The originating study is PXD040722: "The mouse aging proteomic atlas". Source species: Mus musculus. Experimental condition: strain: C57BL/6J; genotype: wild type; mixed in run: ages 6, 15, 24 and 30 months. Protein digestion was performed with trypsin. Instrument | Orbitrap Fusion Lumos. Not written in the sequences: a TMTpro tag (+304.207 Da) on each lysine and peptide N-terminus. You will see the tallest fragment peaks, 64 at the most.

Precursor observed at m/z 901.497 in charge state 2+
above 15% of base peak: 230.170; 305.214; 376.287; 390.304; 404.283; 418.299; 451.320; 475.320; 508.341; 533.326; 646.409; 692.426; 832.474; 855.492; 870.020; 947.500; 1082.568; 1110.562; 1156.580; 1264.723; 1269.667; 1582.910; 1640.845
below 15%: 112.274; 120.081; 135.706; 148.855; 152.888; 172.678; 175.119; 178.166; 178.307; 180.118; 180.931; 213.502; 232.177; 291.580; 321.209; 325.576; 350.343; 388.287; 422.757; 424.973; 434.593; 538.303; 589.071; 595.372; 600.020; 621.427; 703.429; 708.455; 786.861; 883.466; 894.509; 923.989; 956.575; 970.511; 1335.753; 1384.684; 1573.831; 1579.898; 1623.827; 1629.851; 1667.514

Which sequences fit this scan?
LDLGEDYPSGK [confident]

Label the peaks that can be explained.
451.320  y(1)
508.341  y(2)
595.372  y(3)
692.426  y(4)
855.492  y(5)
970.511  y(6)
1156.580  y(8)
1269.667  y(9)
1384.684  y(10)
418.299  b(1)
533.326  b(2)
646.409  b(3)
703.429  b(4)
832.474  b(5)
947.500  b(6)
1110.562  b(7)
390.304  a(1)
1082.568  a(7)
305.214  tag ion

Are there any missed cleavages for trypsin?
No site was missed.

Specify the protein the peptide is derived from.
ATP-dependent RNA helicase DHX15 (Dhx15, O35286), residues 7 to 17.

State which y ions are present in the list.
y1, y2, y3, y4, y5, y6, y8, y9 and y10.

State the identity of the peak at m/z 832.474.
m/z 832.474 is due to b(5), that is, the first 5 residues (LDLGE), charge 1+.